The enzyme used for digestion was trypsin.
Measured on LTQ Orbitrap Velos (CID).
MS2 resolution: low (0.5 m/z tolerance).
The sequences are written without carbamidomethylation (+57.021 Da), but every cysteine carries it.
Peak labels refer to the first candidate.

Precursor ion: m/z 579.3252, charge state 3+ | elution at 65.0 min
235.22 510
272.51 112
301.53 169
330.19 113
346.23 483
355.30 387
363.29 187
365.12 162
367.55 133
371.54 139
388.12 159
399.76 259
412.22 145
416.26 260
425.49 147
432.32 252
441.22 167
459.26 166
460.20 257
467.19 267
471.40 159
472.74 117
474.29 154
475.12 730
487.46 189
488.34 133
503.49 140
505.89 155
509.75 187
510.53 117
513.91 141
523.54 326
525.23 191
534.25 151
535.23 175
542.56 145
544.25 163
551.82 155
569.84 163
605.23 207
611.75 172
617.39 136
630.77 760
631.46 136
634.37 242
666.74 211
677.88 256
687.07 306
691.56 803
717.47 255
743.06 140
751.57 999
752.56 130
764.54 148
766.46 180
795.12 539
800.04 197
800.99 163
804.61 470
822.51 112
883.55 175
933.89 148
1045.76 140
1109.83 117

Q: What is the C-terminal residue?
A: Lysine, i.e. K.

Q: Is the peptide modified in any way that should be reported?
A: Negative.

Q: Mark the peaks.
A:
- b2, 235.22
- b3-H2O or y7 2+, 346.23
- y4, 416.26
- y9 2+ or b8 2+, 467.19
- y5, 487.46
- b9 2+, 523.54
- b10 2+, 551.82
- y12 2+, 630.77
- y6, 634.37
- y13 2+, 687.07
- y7, 691.56
- y14 2+, 751.57
- y15 2+, 795.12
- y8, 804.61
- b9, 1045.76

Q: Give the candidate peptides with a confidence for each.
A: FSELTPEKLGFAGLVK
Match confidence: 99%

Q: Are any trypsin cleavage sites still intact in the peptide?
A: Cleavage did not occur after K8; the total is 1.

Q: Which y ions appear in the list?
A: y4, y5, y6, y7, y8, y12, y13, y14 and y15.

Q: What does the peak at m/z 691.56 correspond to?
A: The ion y7 gives the peak at m/z 691.56; it corresponds to the last 7 residues (GFAGLVK), charge 1+.

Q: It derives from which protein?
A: T-complex protein 1 subunit epsilon (A0A8D1CTH2), residues 370 to 385 (shared; other genes: 12).